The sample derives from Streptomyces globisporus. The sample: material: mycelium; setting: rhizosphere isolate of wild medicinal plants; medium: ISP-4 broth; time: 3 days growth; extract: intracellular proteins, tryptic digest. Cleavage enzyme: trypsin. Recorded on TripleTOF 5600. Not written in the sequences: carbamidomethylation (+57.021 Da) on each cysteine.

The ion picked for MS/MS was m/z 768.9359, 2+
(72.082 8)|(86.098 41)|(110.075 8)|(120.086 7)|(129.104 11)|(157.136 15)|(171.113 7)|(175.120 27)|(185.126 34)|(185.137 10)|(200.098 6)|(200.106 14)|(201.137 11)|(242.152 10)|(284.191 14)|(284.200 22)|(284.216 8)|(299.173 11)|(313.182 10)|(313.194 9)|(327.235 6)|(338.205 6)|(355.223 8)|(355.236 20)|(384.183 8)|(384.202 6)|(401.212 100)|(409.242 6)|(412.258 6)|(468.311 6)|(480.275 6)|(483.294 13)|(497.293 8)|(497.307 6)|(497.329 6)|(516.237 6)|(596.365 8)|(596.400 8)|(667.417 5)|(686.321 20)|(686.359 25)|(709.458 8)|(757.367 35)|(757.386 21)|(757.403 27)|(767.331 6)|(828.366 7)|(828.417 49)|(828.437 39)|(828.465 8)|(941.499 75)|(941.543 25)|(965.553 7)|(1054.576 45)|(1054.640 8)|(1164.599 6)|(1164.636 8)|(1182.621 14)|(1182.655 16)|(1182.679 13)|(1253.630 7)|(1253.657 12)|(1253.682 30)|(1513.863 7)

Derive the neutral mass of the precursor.
Mass (neutral) 1535.857 Da, computed as (m/z − 1.00728) × 2.

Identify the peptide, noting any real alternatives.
{"LAVAQLLAAGLDPER": "99%"}

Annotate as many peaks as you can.
72.082	imm V
86.098	imm L/I
157.136	a2
171.113	AV internal
175.120	y1
185.126	b2
284.200	b3
299.173	VAQ internal
355.236	b4
384.183	y3-NH3
401.212	y3
483.294	b5
516.237	y4
596.365	b6
686.359	y6
709.458	b7
757.386	y7
828.417	y8
941.499	y9
1054.576	y10
1164.636	y11-H2O
1182.655	y11
1253.682	y12

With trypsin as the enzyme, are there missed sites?
Missed cleavages: none.